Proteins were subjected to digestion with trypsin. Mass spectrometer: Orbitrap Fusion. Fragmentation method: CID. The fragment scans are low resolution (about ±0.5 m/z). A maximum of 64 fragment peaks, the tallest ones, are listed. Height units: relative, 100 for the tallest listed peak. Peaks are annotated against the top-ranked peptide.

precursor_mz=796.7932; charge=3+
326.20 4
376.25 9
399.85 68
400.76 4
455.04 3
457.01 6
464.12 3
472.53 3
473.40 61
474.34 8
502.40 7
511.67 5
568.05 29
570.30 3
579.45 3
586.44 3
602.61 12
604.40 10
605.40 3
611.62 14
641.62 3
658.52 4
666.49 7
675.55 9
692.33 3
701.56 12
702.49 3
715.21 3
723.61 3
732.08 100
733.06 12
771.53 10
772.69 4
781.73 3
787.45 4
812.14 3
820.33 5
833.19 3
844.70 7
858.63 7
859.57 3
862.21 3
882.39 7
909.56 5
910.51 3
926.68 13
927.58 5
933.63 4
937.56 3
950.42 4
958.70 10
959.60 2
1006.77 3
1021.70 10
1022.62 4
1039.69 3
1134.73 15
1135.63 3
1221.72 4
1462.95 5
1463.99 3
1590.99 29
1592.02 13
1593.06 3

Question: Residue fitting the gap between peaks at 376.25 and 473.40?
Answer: The spacing comes out at 97.15. That corresponds to proline (P), residue mass 97.05.

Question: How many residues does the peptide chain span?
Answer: It has 17 residues.

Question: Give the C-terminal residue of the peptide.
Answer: K, that is, lysine.

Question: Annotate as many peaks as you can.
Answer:
376.25 y1
399.85 y5++
473.40 y2
474.34 y2 iso1
568.05 b8++
586.44 y3-H2O
602.61 b9-H2O++
604.40 y3
605.40 y3 iso1
611.62 b9++
658.52 b4
666.49 b10-H2O++
675.55 b10++ or y10-H2O++
701.56 y4
702.49 y4 iso1
732.08 b11++
771.53 b5
772.69 b5 iso1
844.70 b13++
858.63 b6
859.57 b6 iso1
909.56 y6-NH3
910.51 y6-NH3 iso1
926.68 y6
927.58 y6 iso1
958.70 b15++
1021.70 b7
1039.69 y7
1134.73 b8
1135.63 b8 iso1
1221.72 b9
1462.95 b11
1463.99 b11 iso1
1590.99 b12
1592.02 b12 iso1

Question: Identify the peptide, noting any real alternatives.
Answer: (tmt)-DLSILSYLSQLQPPMPK(tmt)
Posterior probability: 99%
Competing matches: none in contention